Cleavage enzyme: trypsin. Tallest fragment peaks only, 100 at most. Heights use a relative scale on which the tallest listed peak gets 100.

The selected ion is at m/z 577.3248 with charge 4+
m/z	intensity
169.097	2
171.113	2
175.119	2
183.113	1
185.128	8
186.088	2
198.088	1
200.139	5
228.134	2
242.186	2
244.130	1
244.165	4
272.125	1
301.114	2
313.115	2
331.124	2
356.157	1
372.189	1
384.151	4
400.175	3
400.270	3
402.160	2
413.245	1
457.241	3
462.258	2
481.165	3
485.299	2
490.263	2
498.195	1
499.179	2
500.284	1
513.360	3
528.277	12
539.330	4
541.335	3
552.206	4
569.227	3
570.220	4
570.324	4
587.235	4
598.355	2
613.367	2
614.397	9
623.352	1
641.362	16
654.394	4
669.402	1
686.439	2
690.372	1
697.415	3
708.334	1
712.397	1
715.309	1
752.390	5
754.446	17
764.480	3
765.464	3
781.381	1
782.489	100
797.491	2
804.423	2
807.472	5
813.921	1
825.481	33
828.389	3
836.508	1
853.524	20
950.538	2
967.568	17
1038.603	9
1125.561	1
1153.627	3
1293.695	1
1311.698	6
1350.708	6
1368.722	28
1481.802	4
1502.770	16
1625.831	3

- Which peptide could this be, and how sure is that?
    AILKDGVGALGGTDANAPATLRPK | firm

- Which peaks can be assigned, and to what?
  y7+ (782.489), b9+ (825.481), y14+ (1368.722), y8+ (853.524), b8+ (754.446), y9+ (967.568), y5+ (614.397), y10+ (1038.603), b2+ (185.128), y13+ (1311.698), y14-H2O+ (1350.708), b9-H2O+ (807.472), y15+ (1481.802), y2+ (244.165), internal PATLR (539.330), y7-NH3+ (765.464), y3+ (400.270), y7-H2O+ (764.480), y11+ (1153.627), b5+ (541.335), internal DAN (301.114), y9-NH3+ (950.538), internal GGTD (331.124), internal TDAN (402.160), internal VGA (228.134), internal AN (186.088), internal AP (169.097), internal LK (242.186), internal LG (171.113), b6+ (598.355), a9+ (797.491), y13-H2O+ (1293.695), internal DGV (272.125), b9++ (413.245), internal KD (244.130)
Probably mixed in: YVGHEEIVNSLDISR (3+, m/z 577.63): y1+ (175.119), y4+ (490.263), b6+ (715.309), y7+ (804.423), b7+ (828.389)